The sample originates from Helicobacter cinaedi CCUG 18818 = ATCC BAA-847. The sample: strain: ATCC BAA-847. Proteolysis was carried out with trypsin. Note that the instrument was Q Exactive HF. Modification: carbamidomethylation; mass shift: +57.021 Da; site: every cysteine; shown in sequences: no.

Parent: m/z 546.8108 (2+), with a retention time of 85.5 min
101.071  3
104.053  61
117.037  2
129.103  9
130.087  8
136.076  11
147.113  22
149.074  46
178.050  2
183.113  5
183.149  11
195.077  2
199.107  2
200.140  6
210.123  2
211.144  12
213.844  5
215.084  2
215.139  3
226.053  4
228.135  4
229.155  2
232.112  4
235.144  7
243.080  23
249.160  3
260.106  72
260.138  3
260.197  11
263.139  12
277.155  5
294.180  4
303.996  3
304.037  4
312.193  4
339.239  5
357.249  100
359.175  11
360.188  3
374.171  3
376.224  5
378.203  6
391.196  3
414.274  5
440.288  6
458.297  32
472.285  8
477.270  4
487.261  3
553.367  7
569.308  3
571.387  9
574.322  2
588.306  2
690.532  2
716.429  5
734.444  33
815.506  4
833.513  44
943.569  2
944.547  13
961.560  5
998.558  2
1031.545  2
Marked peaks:
147.113	y1 +K
260.197	y2 +L
357.249	y3 +P
458.297	y4 +T
571.387	y5 +L
734.444	y6 +Y
833.513	y7 +V
260.106	b2 +MQ
359.175	b3 +V
129.103	y1-H2O
130.087	y1-NH3
339.239	y3-H2O
440.288	y4-H2O
553.367	y5-H2O
716.429	y6-H2O
815.506	y7-H2O
943.569	y8-H2O
944.547	y8-NH3
472.285	y8-H2O++
243.080	b2-NH3
232.112	a2
183.149	int PL-CO
199.107	int TP
200.140	int QV-CO
211.144	int PL
215.139	int LT
228.135	int QV
235.144	int VY-CO
249.160	int YL-CO
263.139	int VY
277.155	int YL
294.180	int LTP-H2O
312.193	int LTP
376.224	int VYL
378.203	int YLT
391.196	int QVY
477.270	int VYLT
101.071	Imm-Q
104.053	Imm-M
136.076	Imm-Y
Peptide matches:
#1 MQVYLTPLK | 99%
Molecular formula: C51H85N11O13S
Theoretical neutral mass: 1091.6049 Da
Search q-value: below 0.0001
Protein: Adenylate kinase (adk, A0AAI8MM36)
Taxon: Helicobacter cinaedi
Precursor neutral mass: 1091.607 Da